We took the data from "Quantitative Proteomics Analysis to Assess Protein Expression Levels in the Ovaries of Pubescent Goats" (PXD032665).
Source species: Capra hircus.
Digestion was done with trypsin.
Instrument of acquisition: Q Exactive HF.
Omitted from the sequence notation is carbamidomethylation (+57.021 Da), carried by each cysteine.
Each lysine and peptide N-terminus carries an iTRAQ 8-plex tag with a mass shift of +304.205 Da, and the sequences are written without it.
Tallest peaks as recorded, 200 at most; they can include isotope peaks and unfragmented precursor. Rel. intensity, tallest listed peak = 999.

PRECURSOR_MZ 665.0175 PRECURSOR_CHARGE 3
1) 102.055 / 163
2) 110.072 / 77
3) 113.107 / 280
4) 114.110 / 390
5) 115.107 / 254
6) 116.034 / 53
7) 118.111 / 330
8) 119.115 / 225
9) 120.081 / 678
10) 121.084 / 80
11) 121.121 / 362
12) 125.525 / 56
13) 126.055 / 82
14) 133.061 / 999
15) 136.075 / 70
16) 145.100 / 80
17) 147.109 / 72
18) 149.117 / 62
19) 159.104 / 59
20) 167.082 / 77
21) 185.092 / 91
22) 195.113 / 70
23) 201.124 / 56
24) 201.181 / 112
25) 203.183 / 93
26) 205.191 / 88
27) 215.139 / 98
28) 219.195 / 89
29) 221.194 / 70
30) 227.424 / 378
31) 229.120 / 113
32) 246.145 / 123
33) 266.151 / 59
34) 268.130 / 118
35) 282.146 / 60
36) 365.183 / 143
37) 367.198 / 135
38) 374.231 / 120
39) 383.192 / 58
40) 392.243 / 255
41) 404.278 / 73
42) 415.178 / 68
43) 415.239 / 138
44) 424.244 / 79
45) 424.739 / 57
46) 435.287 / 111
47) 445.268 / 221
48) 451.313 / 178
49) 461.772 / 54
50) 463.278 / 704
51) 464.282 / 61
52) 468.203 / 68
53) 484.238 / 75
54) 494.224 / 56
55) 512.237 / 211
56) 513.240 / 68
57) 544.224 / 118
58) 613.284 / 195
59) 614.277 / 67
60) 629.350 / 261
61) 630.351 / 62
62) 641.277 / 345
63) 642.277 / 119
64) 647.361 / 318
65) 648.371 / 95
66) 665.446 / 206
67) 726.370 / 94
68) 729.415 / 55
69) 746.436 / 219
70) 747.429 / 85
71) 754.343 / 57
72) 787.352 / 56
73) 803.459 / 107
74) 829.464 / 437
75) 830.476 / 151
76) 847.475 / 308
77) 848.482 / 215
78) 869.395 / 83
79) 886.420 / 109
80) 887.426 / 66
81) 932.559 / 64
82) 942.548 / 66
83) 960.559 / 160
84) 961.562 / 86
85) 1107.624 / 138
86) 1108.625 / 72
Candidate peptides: {"SAPSVTLFPPSTEELN": 0.99}
Elemental formula: C82[13C]7H141N20[15N]O30; Calculated monoisotopic mass: 1992.0358 Da; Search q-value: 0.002; Precursor neutral mass: 1992.031 Da; Order not shown by the fragments: P3-S4, P9-E14
Matched peaks: imm(E) 102.055, reporter 113.107, reporter 114.110, reporter 115.107, reporter 118.111, reporter 119.115, reporter 121.121, y1 133.061, internal-PS-H2O 167.082, internal-PS 185.092, internal-PP 195.113, internal-VT 201.124, internal-TL 215.139, y2-NH3 229.120, y2 246.145, internal-PPS 282.146, internal-PPST 383.192, b1 392.243, internal-PSTE 415.178, a2 435.287, b2-H2O 445.268, b2 463.278, b2 iso1 464.282, internal-PSTEE 544.224, b4-H2O 629.350, b4-H2O iso1 630.351, internal-PPSTEE 641.277, internal-PPSTEE iso1 642.277, b4 647.361, b5 746.436, b6-H2O 829.464, b6 847.475, b6 iso1 848.482, y8-NH3 869.395, y8 886.420, y8 iso1 887.426, b7-H2O 942.548, b7 960.559, b7 iso1 961.562, b8 1107.624, b8 iso1 1108.625